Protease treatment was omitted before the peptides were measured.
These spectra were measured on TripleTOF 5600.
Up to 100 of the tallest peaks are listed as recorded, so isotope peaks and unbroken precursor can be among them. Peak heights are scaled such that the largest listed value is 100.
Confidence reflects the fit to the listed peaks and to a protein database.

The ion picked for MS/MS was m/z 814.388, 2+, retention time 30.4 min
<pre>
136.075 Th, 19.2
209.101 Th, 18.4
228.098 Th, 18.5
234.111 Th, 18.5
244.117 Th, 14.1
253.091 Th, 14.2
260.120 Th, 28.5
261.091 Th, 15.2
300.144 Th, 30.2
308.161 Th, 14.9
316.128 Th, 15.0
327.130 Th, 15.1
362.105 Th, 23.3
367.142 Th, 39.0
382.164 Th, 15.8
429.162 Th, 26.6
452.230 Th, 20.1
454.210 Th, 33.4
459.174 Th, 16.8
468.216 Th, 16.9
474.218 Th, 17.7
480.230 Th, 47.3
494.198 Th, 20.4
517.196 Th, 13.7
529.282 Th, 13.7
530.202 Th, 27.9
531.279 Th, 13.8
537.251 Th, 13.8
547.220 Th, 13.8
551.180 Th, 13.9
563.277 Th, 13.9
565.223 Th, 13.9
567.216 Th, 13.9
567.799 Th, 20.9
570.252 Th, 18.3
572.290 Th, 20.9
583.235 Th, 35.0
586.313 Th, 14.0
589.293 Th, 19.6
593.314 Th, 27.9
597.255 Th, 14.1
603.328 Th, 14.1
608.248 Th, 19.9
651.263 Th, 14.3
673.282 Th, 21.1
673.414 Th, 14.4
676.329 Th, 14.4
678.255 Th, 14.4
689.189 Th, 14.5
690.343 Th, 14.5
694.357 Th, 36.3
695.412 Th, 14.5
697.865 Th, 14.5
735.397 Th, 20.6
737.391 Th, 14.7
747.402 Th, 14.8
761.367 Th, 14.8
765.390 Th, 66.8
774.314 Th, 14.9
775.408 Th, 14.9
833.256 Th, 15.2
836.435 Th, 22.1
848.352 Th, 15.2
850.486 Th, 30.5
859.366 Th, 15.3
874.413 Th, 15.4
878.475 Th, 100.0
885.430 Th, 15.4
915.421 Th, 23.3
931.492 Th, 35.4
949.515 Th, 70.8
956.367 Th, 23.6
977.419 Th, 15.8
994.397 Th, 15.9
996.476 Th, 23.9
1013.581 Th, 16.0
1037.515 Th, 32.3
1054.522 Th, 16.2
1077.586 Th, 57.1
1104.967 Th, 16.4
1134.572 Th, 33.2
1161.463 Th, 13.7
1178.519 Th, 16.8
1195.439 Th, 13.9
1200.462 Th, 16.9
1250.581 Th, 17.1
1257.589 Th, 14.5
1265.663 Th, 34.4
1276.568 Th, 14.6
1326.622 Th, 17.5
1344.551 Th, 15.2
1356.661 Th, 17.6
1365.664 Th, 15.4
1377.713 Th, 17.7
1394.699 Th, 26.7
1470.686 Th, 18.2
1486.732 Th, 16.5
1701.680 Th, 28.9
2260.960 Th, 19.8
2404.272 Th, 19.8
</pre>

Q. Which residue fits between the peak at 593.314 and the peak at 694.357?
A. The residue matching the gap of 101.043 is threonine (T), residue mass 101.048.

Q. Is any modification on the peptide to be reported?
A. No, none to report.

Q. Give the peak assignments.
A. 234.111 = y2 +TN, 494.198 = y4 +ME, 253.091 = b2 +DH, 367.142 = b4 +GG, 480.230 = b5 +I, 593.314 = b6 +I, 694.357 = b7 +T, 765.390 = b8 +A, 878.475 = b9 +I, 949.515 = b10 +A, 1077.586 = b11 +Q, 1134.572 = b12 +G, 567.799 = b12²⁺, 1265.663 = b13 +M, 1394.699 = b14 +E, 676.329 = b7-H2O, 931.492 = b10-H2O, 452.230 = a5, 850.486 = a9

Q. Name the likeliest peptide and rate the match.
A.
1. DHGGIITAIAQGMETN (prob. 99%)

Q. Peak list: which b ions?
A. b2, b4, b5, b6, b7, b8, b9, b10, b11, b12, b13 and b14.

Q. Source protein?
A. Sortilin-related receptor (SORL1, Q92673), residues 544 to 559.

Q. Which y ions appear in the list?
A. y2 and y4.

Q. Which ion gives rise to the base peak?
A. Identity of m/z 878.475: b9 - the first 9 residues (DHGGIITAI), charge 1+.